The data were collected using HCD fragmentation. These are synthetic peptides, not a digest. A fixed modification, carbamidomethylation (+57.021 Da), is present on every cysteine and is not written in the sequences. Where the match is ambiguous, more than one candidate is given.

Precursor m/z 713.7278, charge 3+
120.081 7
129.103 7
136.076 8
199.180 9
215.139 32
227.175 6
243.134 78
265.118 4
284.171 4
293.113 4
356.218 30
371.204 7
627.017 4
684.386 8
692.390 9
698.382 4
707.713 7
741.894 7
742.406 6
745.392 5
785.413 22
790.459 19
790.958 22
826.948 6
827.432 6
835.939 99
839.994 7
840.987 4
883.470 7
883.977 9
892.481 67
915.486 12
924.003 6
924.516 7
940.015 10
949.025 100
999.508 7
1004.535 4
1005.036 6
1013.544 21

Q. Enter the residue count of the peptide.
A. The peptide is 19 residues long.

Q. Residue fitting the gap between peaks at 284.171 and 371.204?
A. The distance between the peaks is 87.033, which fits the residue mass of serine (S), 87.032.

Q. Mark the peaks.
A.
284.171: y2
371.204: y3
698.382: y6
684.386: y12^2
741.894: y13^2
785.413: y14^2
835.939: y15^2
892.481: y16^2
949.025: y17^2
1013.544: y18^2
243.134: b2
356.218: b3
129.103: y1-H2O
827.432: y15-NH3^2
883.470: y16-H2O^2
940.015: y17-H2O^2
1004.535: y18-H2O^2
1005.036: y18-NH3^2
826.948: b15-NH3^2
215.139: a2
199.180: int. II-CO
227.175: int. II
883.977: y16-H2O^2 iso1

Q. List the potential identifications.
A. IEIITSDTAERVLEVVSHK
Confidence in the match: near certain